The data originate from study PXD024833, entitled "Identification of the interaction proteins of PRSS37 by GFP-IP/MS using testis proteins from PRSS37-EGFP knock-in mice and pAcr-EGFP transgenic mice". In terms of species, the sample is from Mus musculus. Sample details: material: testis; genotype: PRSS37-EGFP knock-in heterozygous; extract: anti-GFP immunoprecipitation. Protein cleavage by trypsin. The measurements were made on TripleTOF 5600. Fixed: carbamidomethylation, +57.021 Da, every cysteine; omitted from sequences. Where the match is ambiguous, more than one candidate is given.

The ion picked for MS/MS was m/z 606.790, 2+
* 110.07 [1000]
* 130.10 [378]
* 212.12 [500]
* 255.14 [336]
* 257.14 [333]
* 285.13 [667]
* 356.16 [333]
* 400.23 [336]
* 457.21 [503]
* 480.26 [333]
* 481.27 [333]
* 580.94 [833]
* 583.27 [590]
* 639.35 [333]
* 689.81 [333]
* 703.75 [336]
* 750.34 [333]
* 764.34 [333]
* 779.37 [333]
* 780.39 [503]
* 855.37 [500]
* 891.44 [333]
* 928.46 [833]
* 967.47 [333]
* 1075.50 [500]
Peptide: HFSSDAAPQPR
How sure: 90%
Modified residues: none
Elemental formula: C52H77N17O17
Share of listed intensity explained: 41%
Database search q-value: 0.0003
Protein: E3 ubiquitin-protein ligase UBR4 (Ubr4, A2AN08)
Location: 921-931
Order not fixed by the main ion series: S3-D5, A6-P8, Q9-R11
Identified fragments: imm H 110.07 | y9 928.46 | b2 285.13 | y10 1075.50 | y2-NH3 255.14 | y3 400.23 | a2 257.14 | y4-NH3 480.26 | y6 639.35